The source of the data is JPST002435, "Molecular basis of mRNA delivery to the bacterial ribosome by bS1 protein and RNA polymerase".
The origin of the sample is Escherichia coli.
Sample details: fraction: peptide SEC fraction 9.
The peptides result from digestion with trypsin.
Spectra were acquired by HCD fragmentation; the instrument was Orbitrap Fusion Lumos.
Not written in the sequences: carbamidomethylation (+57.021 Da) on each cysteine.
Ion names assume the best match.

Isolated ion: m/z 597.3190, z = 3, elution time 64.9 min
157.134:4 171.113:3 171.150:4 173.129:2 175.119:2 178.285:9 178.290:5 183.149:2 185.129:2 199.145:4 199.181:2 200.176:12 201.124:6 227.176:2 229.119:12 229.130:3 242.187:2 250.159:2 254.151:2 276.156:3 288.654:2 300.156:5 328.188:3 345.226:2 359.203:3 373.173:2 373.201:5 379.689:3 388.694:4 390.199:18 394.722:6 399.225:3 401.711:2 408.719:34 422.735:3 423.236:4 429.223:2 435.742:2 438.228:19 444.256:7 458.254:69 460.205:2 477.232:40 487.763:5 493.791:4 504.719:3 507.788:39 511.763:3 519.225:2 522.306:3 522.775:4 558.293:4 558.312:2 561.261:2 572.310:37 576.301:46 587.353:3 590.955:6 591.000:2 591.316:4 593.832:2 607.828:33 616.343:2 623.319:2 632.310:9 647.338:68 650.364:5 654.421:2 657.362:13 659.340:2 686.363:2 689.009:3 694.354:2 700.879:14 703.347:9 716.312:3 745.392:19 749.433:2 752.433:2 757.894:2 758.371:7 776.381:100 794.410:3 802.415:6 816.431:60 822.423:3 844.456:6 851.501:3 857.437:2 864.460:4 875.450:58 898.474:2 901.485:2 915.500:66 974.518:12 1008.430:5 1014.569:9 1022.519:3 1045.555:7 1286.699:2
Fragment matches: 157.13 int LA-CO, 171.11 int AV, 171.15 int VV-CO, 185.13 int LA, 199.15 int VV, 199.18 int IL-CO, 201.12 int VE-CO, 227.18 int IL, 229.12 int VE, 276.16 y2, 288.65 y5++, 300.16 int VEA, 328.19 int VVE, 373.17 y3-NH3, 373.20 b6++, 379.69 y7-H2O++, 388.69 y7++, 390.20 y3, 399.23 int AVVE, 408.72 b7++, 429.22 y8-H2O++, 438.23 y8++, 458.25 b8++, 460.21 y4-NH3, 477.23 y4, 487.76 y9++, 507.79 b9++, 519.23 b4, 558.29 y5-H2O, 572.31 b10++, 576.30 y5, 591.32 precursor-H2O+++, 607.83 b11++, 632.31 b5, 647.34 y6, 657.36 b12++, 700.88 b13++, 745.39 b6, 752.43 b7-CH4SO, 757.89 b14++, 758.37 y7-H2O, 776.38 y7, 816.43 b7, 822.42 b15++, 851.50 b8-CH4SO, 857.44 y8-H2O, 875.45 y8, 898.47 b8-NH3, 915.50 b8, 974.52 y9, 1014.57 b9, 1045.56 y10
Best candidate: M(+15.99)NKEILAVVEAVSNEK, probability 0.99
Elemental formula: C76H132N20O27S; Precursor mass error: +3.4 ppm; Backbone bonds with an ion: 12 of 15; Protein: Transcription termination/antitermination protein NusA (nusA, P0AFF8); Position in protein: 1-16; Neutral mass: 1788.935 Da; Residues whose order the peaks leave open: M1-E4